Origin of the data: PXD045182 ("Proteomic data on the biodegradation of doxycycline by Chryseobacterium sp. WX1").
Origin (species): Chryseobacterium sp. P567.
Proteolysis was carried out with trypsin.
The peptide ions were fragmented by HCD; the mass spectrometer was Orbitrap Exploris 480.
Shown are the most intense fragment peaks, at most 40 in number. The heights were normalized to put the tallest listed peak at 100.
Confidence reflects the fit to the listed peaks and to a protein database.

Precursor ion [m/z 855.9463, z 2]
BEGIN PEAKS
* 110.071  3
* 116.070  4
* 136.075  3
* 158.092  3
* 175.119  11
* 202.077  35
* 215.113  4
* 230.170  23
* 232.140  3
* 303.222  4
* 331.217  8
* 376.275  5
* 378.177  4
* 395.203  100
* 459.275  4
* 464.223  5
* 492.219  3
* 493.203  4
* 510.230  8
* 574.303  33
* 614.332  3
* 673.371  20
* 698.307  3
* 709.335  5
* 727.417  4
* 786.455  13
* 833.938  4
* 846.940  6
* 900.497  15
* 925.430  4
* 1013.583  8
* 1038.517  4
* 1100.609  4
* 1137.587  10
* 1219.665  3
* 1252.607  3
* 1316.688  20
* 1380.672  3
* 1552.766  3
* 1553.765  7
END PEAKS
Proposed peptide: (tmt)-TQDVINISTN(deam)YGR, probability 0.50; or (tmt)-TQDVINLSTN(deam)YGR, probability 0.50
Neutral mass: 1709.878 Da
Explained peaks for the leading candidate: 136.075: immonium Y | 158.092: y1-NH3 | 175.119: y1 | 215.113: y2-NH3 | 230.170: whole tag | 232.140: y2 | 303.222: a1 | 331.217: b1 | 378.177: y3-NH3 | 395.203: y3 | 459.275: b2 | 492.219: y4-H2O | 493.203: y4-NH3 | 510.230: y4 | 574.303: b3 | 673.371: b4 | 698.307: y6 | 786.455: b5 | 846.940: p-H2O++ | 900.497: b6 | 925.430: y8 | 1013.583: b7 | 1038.517: y9 | 1100.609: b8 | 1137.587: y10 | 1252.607: y11 | 1316.688: b10 | 1380.672: y12